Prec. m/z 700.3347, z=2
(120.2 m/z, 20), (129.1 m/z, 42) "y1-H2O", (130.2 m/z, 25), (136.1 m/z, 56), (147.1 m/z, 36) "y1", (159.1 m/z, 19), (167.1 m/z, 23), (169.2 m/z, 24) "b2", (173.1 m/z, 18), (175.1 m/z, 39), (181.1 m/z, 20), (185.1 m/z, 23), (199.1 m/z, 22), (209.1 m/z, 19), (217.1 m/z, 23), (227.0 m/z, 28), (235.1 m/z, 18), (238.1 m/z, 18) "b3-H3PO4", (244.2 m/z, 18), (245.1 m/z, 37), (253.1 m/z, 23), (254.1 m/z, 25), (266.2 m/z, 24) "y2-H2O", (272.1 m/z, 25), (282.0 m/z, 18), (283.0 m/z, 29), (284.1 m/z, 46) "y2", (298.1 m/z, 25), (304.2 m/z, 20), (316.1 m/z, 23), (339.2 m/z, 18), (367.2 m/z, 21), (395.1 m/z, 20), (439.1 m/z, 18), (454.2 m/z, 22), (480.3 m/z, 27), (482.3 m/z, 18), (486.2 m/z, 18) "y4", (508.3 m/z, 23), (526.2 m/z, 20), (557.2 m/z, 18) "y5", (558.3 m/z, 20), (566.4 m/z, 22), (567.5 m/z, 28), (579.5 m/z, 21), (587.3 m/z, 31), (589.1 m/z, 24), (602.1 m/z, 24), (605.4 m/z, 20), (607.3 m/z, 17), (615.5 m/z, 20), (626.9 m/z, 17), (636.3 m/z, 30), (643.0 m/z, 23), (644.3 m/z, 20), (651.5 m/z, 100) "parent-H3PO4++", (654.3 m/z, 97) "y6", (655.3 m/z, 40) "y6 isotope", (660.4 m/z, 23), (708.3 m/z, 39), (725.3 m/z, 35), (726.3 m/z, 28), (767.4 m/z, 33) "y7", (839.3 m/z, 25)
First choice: APS(+79.97)PSLLPASDHK (prob. 65%) / APSPS(+79.97)LLPASDHK (prob. 35%)
Positional isomers that this scan does not fully resolve.
Protein match: SH3 and multiple ankyrin repeat domains protein 1 (Shank1, D3YZU1)

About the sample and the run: The sample material stems from Mus musculus. The instrument used was Orbitrap Fusion Lumos. Low-resolution MS/MS; allow 0.5 m/z on fragment masses.